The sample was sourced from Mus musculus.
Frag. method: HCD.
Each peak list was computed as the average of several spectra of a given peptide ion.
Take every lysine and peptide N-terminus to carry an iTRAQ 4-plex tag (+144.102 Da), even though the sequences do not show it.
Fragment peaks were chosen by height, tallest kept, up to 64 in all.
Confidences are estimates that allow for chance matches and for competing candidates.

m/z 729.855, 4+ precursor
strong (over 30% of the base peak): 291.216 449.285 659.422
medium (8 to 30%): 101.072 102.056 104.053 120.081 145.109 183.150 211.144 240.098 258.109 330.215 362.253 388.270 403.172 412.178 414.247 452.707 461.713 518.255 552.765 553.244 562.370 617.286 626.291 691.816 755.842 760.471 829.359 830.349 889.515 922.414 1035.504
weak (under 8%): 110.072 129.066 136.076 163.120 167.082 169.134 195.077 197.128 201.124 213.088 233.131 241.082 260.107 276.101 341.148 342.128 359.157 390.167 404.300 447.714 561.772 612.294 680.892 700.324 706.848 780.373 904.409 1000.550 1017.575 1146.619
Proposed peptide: SS[+79.9663]ISHSVLSEMQM[+15.9949]IEQETPLSAK (prob. 0.50); S[+79.9663]SISHSVLSEMQM[+15.9949]IEQETPLSAK (prob. 0.25); SSIS[+79.9663]HSVLSEMQM[+15.9949]IEQETPLSAK (prob. 0.20)
Taxon: Mus musculus
Assigned peaks under the best match: 291.22 -> y1, 362.25 -> y2, 449.29 -> y3, 562.37 -> y4, 659.42 -> y5, 330.22 -> y5²⁺, 760.47 -> y6, 889.52 -> y7, 1017.58 -> y8, 1146.62 -> y9, 412.18 -> b6²⁺, 922.41 -> b7, 461.71 -> b7²⁺, 1035.50 -> b8, 518.26 -> b8²⁺, 561.77 -> b9²⁺, 626.29 -> b10²⁺, 691.82 -> b11²⁺, 755.84 -> b12²⁺, 829.36 -> b13²⁺, 1000.55 -> y8-NH3, 414.25 -> b3-H3PO4, 403.17 -> b6-H2O²⁺, 904.41 -> b7-H2O, 452.71 -> b7-H2O²⁺, 552.77 -> b9-H2O²⁺, 617.29 -> b10-H2O²⁺, 706.85 -> b12-H3PO4²⁺, 780.37 -> b13-H3PO4²⁺, 183.15 -> internal-PL-CO, 201.12 -> internal-IS, 211.14 -> internal-PL, 240.10 -> internal-EQ-H2O, 258.11 -> internal-EQ, 260.11 -> internal-MQ, 276.10 -> internal-QM[+15.9949], 341.15 -> internal-QET-H2O, 359.16 -> internal-QET, 390.17 -> internal-M[+15.9949]IE, 101.07 -> Imm-Q, 102.06 -> Imm-E, 104.05 -> Imm-M, 110.07 -> Imm-H, 145.11 -> whole tag